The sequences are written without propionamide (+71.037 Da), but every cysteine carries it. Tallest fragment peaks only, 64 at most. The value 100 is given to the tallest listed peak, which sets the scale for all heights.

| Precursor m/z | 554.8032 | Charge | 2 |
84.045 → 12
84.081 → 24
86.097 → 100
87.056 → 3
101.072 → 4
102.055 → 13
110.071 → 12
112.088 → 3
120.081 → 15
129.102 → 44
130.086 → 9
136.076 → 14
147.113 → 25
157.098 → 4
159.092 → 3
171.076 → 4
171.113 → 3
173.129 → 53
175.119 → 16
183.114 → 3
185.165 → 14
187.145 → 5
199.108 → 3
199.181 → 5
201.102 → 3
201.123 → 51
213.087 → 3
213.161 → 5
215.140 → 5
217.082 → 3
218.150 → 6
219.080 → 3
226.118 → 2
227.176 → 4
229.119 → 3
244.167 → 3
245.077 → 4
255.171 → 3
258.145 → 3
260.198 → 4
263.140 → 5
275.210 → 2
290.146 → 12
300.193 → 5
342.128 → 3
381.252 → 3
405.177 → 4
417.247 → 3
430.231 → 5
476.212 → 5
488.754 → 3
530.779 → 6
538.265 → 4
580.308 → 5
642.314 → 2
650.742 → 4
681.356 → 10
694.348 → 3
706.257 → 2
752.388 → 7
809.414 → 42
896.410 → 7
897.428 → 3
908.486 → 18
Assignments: y1 +R at 175.119, y3 +IE at 417.247, y4 +Y at 580.308, y5 +T at 681.356, y6 +A at 752.388, y7 +G at 809.414, y8 +V at 908.486, b2 +SL at 201.123, b3 +V at 300.193, b2-H2O at 183.114, a2 at 173.129, internal VG-CO at 129.102, internal VG at 157.098, internal LV-CO at 185.165, internal LV at 213.161, immonium E-H2O at 84.045, immonium L/I at 86.097, immonium E at 102.055, immonium R-NH3 at 112.088, immonium Y at 136.076
Assignment: SLVGATYIER
Certainty: almost certain
Close rivals: n/a
Monoisotopic mass: 1107.5924 Da | Bond coverage: 7 of 9 | Source protein: Threonine synthase like 1 (THNSL1, A0AAA9T2U9)

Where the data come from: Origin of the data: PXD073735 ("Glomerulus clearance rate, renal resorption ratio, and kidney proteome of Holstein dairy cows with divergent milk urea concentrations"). The analysed material came from Bos taurus. Sample details: strain: German Holstein; material: kidney cortex and medulla; medium: total mixed ration, 15% crude protein. Peptides were produced with trypsin as the protease. Spectra were acquired on Q Exactive HF.